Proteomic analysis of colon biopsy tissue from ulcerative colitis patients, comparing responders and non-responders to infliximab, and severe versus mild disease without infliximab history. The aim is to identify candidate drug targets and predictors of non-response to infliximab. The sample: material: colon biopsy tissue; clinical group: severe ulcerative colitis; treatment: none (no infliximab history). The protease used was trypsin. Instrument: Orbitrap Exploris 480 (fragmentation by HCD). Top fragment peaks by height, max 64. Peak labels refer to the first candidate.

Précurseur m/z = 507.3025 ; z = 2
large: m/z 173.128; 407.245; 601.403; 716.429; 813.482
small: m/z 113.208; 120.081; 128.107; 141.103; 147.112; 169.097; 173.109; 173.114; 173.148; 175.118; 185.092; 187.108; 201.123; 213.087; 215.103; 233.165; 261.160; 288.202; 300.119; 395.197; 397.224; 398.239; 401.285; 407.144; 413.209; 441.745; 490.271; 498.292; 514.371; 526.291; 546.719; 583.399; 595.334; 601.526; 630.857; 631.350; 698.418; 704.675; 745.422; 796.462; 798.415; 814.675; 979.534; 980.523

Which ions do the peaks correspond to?
175.118 (y1), 288.202 (y2), 401.285 (y3), 514.371 (y4), 601.403 (y5), 716.429 (y6), 813.482 (y7), 407.245 (y7++), 201.123 (b2), 698.418 (y6-H2O), 796.462 (y7-NH3), 398.239 (y7-H2O++), 173.128 (a2), 498.292 (prec-H2O++), 185.092 (int(PD-CO)), 213.087 (int(PD)), 300.119 (int(PDS))

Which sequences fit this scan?
SIPDSLLIR (secure)